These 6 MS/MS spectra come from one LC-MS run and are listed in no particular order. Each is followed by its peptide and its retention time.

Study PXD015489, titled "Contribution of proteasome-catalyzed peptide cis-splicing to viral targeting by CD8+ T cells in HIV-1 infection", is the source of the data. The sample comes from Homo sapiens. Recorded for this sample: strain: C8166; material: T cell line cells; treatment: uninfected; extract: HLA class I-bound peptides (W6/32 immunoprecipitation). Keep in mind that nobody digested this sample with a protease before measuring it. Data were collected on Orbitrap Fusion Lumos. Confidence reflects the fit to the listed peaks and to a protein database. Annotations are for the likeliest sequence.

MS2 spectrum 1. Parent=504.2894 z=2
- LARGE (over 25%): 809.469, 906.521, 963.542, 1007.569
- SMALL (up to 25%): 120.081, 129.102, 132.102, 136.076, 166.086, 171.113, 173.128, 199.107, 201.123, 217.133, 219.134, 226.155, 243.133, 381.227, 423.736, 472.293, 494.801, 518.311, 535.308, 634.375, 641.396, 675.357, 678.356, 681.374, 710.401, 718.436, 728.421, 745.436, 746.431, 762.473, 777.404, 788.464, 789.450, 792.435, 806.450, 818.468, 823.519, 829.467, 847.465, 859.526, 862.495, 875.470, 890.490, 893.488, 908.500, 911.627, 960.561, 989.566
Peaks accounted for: 136.076 -> Imm-Y, 171.113 -> a2, 199.107 -> b2, 518.311 -> y4, 681.374 -> y5, 777.404 -> b6, 792.435 -> y6-17, 809.469 -> y6, 862.495 -> a7, 890.490 -> b7, 906.521 -> y7, 1007.569 -> prec
Suggested sequence: TPKYRMIV, 0.99
RT: 34.1 min

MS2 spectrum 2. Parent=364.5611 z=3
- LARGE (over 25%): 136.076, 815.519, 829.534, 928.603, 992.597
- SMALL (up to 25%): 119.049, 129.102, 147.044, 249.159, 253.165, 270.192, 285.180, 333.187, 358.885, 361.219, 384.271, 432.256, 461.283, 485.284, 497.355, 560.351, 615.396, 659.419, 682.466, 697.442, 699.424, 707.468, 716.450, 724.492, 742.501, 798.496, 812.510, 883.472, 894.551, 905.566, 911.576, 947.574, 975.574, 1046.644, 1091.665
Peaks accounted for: 136.076 -> Imm-Y, 249.159 -> a2, 270.192 -> internal-IR, 358.885 -> prec-17(3+), 361.219 -> y3, 384.271 -> internal-RVK, 432.256 -> y4, 497.355 -> internal-IRVK, 560.351 -> y5, 659.419 -> y6, 798.496 -> y7-17, 815.519 -> y7, 911.576 -> y8-17, 928.603 -> y8, 1091.665 -> prec
Suggested sequence: YIRVKARSV, 0.99
RT: 25.1 min

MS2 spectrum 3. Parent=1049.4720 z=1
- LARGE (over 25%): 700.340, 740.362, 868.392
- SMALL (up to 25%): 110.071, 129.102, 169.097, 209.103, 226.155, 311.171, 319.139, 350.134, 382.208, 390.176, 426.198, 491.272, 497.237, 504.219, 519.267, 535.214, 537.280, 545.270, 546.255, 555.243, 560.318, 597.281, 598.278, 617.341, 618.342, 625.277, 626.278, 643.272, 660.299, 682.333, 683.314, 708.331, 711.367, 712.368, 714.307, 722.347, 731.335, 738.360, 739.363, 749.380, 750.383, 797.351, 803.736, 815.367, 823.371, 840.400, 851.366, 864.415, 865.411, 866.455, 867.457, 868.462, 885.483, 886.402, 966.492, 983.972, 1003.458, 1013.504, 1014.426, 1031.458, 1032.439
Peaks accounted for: 110.071 -> Imm-H, 209.103 -> internal-AH, 311.171 -> internal-PVN, 319.139 -> y2, 350.134 -> b3, 382.208 -> internal-PVNA, 390.176 -> y3, 426.198 -> internal-DPVN, 504.219 -> y4, 519.267 -> internal-PVNAH, 546.255 -> b5, 643.272 -> b6-17, 660.299 -> b6, 683.314 -> y6-17, 700.340 -> y6, 714.307 -> b7-17, 731.335 -> b7, 797.351 -> y7-18, 815.367 -> y7, 840.400 -> a8, 851.366 -> b8-17, 868.392 -> b8, 886.402 -> y8, 1031.458 -> prec-18, 1032.439 -> prec-17
Suggested sequence: YADPVNAHY, 0.99
RT: 35.6 min

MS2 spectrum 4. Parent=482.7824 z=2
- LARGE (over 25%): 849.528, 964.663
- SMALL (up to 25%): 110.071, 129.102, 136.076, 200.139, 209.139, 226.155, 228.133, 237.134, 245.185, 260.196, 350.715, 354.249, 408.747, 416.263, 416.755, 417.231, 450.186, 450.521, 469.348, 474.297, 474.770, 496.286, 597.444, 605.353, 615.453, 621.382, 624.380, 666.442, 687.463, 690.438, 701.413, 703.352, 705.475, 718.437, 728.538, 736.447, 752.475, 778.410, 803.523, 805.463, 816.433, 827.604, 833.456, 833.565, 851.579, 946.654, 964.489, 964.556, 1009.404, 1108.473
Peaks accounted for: 110.071 -> Imm-H, 245.185 -> y2, 354.249 -> internal-PKK, 416.755 -> y7-17(2+), 417.231 -> b7(2+), 496.286 -> y4, 605.353 -> internal-PKKHN, 624.380 -> y5, 703.352 -> b6-17, 718.437 -> internal-PKKHNL, 752.475 -> y6, 805.463 -> a7, 816.433 -> b7-17, 833.456 -> b7, 849.528 -> y7, 964.556 -> prec
Suggested sequence: DPKKHNLL, 0.99
RT: 25.4 min

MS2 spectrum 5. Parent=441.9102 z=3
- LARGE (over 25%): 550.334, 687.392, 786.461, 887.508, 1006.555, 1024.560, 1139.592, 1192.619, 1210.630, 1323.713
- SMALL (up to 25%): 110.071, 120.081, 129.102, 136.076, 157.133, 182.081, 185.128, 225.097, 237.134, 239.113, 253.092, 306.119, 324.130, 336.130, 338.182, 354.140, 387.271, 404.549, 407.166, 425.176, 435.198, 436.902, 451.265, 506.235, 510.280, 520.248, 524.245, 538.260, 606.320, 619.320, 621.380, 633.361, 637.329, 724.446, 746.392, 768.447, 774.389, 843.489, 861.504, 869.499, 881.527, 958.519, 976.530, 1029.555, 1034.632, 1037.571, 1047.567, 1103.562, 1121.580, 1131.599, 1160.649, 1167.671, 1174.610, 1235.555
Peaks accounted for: 110.071 -> Imm-H, 136.076 -> Imm-Y, 157.133 -> a2, 182.081 -> y1, 185.128 -> b2, 225.097 -> internal-DH-28, 237.134 -> internal-VH, 239.113 -> internal-HT, 253.092 -> internal-DH, 324.130 -> internal-ADH, 336.130 -> internal-DHT-18, 338.182 -> y2, 354.140 -> internal-DHT, 425.176 -> internal-ADHT, 451.265 -> y3, 520.248 -> b5-18, 538.260 -> b5, 550.334 -> y4, 619.320 -> b6-18, 637.329 -> b6, 687.392 -> y5, 746.392 -> a7, 774.389 -> b7, 786.461 -> y6, 869.499 -> y7-18, 887.508 -> y7, 1006.555 -> y8-18, 1024.560 -> y8, 1121.580 -> y9-18, 1139.592 -> y9, 1192.619 -> y10-18, 1210.630 -> y10, 1323.713 -> prec
Suggested sequence: LADHTVHVLRY, 0.99
RT: 32.2 min

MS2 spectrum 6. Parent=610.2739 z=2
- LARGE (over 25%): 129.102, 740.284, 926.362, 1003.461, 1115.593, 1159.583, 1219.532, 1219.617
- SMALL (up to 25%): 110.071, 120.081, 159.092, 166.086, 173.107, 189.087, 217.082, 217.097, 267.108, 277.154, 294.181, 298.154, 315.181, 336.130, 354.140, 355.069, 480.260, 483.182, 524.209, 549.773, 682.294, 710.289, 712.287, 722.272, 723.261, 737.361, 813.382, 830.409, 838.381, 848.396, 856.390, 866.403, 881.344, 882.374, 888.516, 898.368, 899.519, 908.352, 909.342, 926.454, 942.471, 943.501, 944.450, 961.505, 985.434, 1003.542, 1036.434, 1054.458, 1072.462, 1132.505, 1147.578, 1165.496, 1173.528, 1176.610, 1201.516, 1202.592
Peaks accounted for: 110.071 -> Imm-H, 120.081 -> Imm-F, 159.092 -> Imm-W, 166.086 -> y1, 189.087 -> a2, 217.082 -> b2, 277.154 -> y2-17, 294.181 -> y2, 336.130 -> b3-18, 354.140 -> b3, 480.260 -> y3, 483.182 -> b4, 524.209 -> internal-EHEQ, 712.287 -> a6, 722.272 -> b6-18, 723.261 -> b6-17, 737.361 -> y5, 740.284 -> b6, 848.396 -> y6-18, 866.403 -> y6, 898.368 -> a7, 908.352 -> b7-18, 909.342 -> b7-17, 926.362 -> b7, 1003.461 -> y7, 1054.458 -> b8, 1132.505 -> y8, 1219.532 -> prec
Suggested sequence: SEHEQEWKF, 0.99
RT: 36.1 min